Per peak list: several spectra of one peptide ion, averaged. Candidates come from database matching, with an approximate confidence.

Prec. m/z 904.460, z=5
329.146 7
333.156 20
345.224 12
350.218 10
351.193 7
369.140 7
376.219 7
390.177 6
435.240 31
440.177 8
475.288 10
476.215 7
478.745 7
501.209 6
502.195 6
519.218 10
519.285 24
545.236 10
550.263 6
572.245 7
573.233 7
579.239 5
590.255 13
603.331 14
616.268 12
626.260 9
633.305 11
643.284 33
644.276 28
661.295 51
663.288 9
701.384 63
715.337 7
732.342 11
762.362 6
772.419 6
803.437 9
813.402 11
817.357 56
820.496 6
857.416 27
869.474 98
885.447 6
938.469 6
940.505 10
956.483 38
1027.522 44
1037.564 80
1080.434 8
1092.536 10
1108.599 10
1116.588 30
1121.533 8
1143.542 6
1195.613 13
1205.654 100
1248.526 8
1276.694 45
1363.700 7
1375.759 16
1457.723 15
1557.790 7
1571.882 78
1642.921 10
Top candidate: DAHTIGTRPDN(deam)GM(ox)LSLGVSYRFGQGEVAPVVAPAPAPAPEVQTK
Match probability: 0.90
PTMs: deamidation on N11 and oxidation on M13; Elemental formula: C198H313N55O64S; Theoretical neutral mass: 4517.2649 Da; Intensity explained: 51%; Backbone bonds with an ion: 13 of 43; Residues whose order the peaks leave open: D1-V27, P29-V30, P39-E40, Q42-K44
Matched peaks: internal FGQ at 333.156 | y_6++ at 351.193 | y_3 at 376.219 | internal FGQG at 390.177 | y_8++ at 435.240 | y_4 at 475.288 | y_10++ at 519.285 | y_12++ at 603.331 | y_6 at 701.384 | y_7 at 772.419 | y_8 at 869.474 | y_9 at 940.505 | y_10 at 1037.564 | y_11 at 1108.599 | b_21-NH3++ at 1121.533 | y_12 at 1205.654 | y_13 at 1276.694 | y_14 at 1375.759 | y_16 at 1571.882 | y_17 at 1642.921

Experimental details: Organism(s): Escherichia coli. Fragmentation type: HCD.